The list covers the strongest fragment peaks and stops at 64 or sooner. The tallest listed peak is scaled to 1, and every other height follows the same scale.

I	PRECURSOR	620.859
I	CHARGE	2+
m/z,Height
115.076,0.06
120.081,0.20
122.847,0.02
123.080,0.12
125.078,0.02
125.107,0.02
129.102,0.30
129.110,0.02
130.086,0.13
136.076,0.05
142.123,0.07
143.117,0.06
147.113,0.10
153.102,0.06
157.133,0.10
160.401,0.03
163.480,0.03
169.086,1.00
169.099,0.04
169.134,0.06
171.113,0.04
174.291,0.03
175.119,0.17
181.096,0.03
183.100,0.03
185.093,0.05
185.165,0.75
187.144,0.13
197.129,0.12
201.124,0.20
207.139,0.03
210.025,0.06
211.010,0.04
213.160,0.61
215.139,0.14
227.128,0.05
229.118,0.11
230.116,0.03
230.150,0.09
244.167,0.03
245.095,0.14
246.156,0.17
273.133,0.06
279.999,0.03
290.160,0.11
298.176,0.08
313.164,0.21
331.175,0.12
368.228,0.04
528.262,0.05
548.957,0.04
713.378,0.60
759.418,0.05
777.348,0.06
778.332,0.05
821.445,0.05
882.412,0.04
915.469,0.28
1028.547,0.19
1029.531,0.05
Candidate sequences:
1. LVLTTPAC(cam)PLR - 90%
PTMs: carbamidomethylation on C8 | Molecular formula: C55H97N15O15S | Monoisotopic mass: 1239.7009 Da | Backbone bonds with an ion: 4 of 10 | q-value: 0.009 | Protein: Iron-sulfur cluster carrier protein (Synpcc7942_1105, Q31P84) | Residues: 44-54 | Species: Synechococcus elongatus | Precursor neutral mass: 1239.703 Da
Assignments: 175.119 = y1; 713.378 = y6; 915.469 = y8; 1028.547 = y9; 213.160 = b2; 368.228 = y3-NH3; 528.262 = y4-NH3; 185.165 = a2

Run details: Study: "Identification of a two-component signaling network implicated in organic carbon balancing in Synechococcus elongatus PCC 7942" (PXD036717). Taxonomy: Synechococcus elongatus PCC 7942 = FACHB-805. The sample: strain: PCC 7942; material: cells; genotype: sucrose export strain (CscB-SPS); extract: streptavidin-enriched biotinylated proteins; comparison: RpaA-APEX2 bait versus parent strain without fusion. Protease used: trypsin. Which instrument? Q Exactive. Charge deconvolution was applied to those fragments whose charge was readable.